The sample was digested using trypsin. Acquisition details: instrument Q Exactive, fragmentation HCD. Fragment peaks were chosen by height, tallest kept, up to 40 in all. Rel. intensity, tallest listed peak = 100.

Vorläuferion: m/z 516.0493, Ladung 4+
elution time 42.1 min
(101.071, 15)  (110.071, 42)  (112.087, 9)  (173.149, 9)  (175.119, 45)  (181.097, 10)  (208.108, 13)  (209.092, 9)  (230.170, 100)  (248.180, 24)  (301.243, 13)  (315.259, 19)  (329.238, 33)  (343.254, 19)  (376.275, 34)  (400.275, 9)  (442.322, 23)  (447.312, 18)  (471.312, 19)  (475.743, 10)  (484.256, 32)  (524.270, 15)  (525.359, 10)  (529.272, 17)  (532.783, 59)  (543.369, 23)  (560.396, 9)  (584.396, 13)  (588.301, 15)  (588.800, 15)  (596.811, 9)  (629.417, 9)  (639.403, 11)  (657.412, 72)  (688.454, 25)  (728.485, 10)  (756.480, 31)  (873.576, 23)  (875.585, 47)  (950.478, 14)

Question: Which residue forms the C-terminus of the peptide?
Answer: Arginine, i.e. R.

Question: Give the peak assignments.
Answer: 101.071 (imm Q), 112.087 (imm R-NH3), 175.119 (y1), 230.170 (cleaved tag), 301.243 (a1), 329.238 (b1), 442.322 (b2), 475.743 (y8-NH3 2+), 484.256 (y8 2+), 524.270 (y9-NH3 2+), 525.359 (b3-H2O), 529.272 (y4), 532.783 (y9 2+), 543.369 (b3), 588.301 (y10-NH3 2+), 588.800 (y10-NH3 2+ M+1), 596.811 (y10 2+), 629.417 (a4), 639.403 (b4-H2O), 657.412 (b4), 728.485 (a5), 756.480 (b5), 950.478 (y8-NH3)

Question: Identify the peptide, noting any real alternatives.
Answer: [TMT6plex]-VITNVLQPPANRPQER
Confidence: confident, 99%

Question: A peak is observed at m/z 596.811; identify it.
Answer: Ion y10 2+ is the peak at m/z 596.811: the last 10 residues (QPPANRPQER), charge 2+.

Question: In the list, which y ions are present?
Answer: y1, y4, y8, y9 and y10.